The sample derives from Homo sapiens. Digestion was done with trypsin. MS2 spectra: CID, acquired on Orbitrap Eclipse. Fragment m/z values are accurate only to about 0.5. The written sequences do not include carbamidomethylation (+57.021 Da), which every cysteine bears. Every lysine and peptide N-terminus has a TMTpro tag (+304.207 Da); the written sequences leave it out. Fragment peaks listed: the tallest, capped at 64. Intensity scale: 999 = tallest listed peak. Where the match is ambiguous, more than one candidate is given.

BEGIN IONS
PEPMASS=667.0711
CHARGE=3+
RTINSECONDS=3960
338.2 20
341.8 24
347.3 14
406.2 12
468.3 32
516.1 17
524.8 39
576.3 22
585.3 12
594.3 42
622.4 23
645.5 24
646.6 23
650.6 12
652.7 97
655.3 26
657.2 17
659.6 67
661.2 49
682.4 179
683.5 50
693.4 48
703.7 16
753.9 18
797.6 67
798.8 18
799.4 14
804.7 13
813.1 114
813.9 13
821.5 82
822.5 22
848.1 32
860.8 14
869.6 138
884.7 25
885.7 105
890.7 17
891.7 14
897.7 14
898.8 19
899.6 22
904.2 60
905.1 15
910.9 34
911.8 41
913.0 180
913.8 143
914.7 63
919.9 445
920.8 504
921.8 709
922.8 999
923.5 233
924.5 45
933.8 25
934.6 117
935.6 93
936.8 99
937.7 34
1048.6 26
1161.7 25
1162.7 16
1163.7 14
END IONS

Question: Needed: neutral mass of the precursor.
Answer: From (m/z − 1.00728) × 3 we get 1998.191 Da.

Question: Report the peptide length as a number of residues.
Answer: Residues: 15.

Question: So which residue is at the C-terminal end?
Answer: The residue is arginine (R).

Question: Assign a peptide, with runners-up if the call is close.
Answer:
1. TSTVQNLLRPPIISR 0.99

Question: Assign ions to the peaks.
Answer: y6 = 682.4 | y6^2 = 341.8 | y14^2 = 797.6 | b3 = 594.3 | b4 = 693.4 | b5 = 821.5 | b7 = 1048.6 | b7^2 = 524.8 | b8 = 1161.7 | b9^2 = 659.6 | b12^2 = 813.1 | b13^2 = 869.6 | b14^2 = 913.0 | y8-NH3 = 934.6 | b3-H2O = 576.3 | b14-H2O^2 = 904.2 | y6 isotope = 683.5 | b5 isotope = 822.5 | b8 isotope = 1162.7

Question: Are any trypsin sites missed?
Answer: None were missed.